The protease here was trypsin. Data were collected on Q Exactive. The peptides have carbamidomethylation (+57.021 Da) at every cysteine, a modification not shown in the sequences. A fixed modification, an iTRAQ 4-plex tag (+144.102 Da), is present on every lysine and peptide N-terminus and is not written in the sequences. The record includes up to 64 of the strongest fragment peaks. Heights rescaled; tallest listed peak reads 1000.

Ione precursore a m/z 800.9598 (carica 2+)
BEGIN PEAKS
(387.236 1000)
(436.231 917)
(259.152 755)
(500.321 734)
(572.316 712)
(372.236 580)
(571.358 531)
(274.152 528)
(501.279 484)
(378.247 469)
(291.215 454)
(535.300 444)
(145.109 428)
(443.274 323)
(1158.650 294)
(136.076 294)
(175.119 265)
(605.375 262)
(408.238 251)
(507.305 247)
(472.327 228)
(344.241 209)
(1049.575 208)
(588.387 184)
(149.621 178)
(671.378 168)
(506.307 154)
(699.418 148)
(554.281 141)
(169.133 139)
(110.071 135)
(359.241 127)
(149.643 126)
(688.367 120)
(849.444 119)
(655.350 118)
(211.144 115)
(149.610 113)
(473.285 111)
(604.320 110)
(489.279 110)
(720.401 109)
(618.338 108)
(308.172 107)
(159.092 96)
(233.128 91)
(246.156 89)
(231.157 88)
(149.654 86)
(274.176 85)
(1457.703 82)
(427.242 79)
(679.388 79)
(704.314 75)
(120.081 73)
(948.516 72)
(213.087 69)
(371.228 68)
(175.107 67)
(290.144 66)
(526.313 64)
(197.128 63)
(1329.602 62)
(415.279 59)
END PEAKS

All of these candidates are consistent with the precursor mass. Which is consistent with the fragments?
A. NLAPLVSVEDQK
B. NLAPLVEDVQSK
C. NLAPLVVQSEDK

The answer is B. Count of matched b and y ions: 7 for A, 11 for B and 7 for C.

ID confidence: secure
Fragment assignments: y1 at 291.215; y2 at 378.247; y3 at 506.307; y4 at 605.375; y5 at 720.401; y6 at 849.444; y7 at 948.516; y9 at 1158.650; b1 at 259.152; b2 at 372.236; b3 at 443.274; y3-NH3 at 489.279; a1 at 231.157; a2 at 344.241; a3 at 415.279; internal PLVED at 554.281; whole tag at 145.109